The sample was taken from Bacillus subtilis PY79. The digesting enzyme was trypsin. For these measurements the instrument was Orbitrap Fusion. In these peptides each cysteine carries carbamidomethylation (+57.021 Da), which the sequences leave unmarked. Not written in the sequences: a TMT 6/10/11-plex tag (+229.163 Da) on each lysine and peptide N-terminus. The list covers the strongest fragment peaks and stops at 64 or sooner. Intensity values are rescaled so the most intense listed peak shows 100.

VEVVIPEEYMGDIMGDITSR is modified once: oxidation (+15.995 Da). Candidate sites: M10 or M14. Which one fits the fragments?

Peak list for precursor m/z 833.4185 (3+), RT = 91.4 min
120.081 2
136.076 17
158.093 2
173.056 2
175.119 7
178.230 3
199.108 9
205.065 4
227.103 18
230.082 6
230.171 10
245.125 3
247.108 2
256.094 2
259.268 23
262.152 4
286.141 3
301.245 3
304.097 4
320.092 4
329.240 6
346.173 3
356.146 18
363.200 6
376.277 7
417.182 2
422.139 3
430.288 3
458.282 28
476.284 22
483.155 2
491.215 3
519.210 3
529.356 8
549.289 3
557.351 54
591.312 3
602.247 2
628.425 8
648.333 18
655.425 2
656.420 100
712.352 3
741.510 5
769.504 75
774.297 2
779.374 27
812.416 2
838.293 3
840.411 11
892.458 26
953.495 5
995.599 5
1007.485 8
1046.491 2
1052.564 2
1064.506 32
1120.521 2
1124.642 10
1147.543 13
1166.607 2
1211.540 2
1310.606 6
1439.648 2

It is M10, and not M14, that fits y7 at 779.374, y8 at 892.458 and y10 at 1064.506. Answer: M10 (VEVVIPEEYM(+15.99)GDIMGDITSR).

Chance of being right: 0.99
Fragment annotation: {"136.076": "imm Y", "158.093": "y1-NH3", "173.056": "internal GD", "175.119": "y1", "199.108": "internal PE-CO", "205.065": "internal M(+15.99)G", "227.103": "internal PE", "230.171": "tag ion", "245.125": "y2-NH3", "262.152": "y2", "286.141": "internal GDI", "301.245": "a1", "304.097": "internal MGD", "320.092": "internal M(+15.99)GD", "329.240": "b1", "346.173": "y3-NH3", "356.146": "internal PEE", "363.200": "y3", "417.182": "internal GDIM", "430.288": "a2", "458.282": "b2", "476.284": "y4", "483.155": "internal YM(+15.99)GD", "519.210": "internal PEEY", "529.356": "a3", "557.351": "b3", "591.312": "y5", "628.425": "a4", "648.333": "y6", "656.420": "b4", "741.510": "a5", "769.504": "b5", "779.374": "y7", "892.458": "y8", "995.599": "b7", "1007.485": "y9", "1046.491": "y10-H2O", "1064.506": "y10", "1124.642": "b8", "1147.543": "y11-CH4SO", "1211.540": "y11", "1310.606": "y12-CH4SO", "1439.648": "y13-CH4SO"}